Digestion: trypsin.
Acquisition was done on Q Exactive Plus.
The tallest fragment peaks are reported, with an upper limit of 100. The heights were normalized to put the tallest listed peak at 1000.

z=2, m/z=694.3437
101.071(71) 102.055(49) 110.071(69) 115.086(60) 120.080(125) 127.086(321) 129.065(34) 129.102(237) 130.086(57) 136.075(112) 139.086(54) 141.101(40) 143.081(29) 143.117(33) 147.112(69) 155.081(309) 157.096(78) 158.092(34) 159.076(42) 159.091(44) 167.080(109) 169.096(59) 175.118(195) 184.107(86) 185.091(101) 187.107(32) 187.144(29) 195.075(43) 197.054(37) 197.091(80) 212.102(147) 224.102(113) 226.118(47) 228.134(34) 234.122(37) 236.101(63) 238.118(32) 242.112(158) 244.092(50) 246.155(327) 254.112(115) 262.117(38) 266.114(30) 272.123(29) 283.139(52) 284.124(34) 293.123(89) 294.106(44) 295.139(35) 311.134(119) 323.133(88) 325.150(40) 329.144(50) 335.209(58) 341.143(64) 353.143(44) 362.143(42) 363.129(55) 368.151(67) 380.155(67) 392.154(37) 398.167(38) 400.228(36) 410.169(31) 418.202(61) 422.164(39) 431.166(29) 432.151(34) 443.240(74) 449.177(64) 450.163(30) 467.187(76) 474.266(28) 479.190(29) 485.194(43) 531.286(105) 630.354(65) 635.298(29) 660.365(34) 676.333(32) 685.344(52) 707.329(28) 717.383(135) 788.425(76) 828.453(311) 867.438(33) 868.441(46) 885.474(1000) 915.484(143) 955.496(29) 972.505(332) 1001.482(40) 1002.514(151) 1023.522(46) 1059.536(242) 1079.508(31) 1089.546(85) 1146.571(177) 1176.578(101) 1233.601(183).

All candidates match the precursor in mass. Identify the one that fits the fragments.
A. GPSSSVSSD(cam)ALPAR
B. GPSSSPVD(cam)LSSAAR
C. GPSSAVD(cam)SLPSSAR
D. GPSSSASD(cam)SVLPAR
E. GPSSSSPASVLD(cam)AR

Answer E: GPSSSSPASVLD(cam)AR.

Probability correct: 90%
Ion assignments:
175.118  y1 +R
246.155  y2 +A
418.202  y3 +D(cam)
531.286  y4 +L
630.354  y5 +V
717.383  y6 +S
788.425  y7 +A
885.474  y8 +P
443.240  y8 2+
972.505  y9 +S
1059.536  y10 +S
1146.571  y11 +S
1233.601  y12 +S
155.081  b2 +GP
242.112  b3 +S
329.144  b4 +S
158.092  y1-NH3
868.441  y8-NH3
224.102  b3-H2O
311.134  b4-H2O
398.167  b5-H2O
485.194  b6-H2O
127.086  a2
141.101  int(PA-CO)
157.096  int(PS-CO)
159.076  int(AS)
167.080  int(PS-H2O)
169.096  int(PA)
185.091  int(PS)
187.107  int(SV)
244.092  int(D(cam)A)
254.112  int(PSS-H2O)
272.123  int(PSS)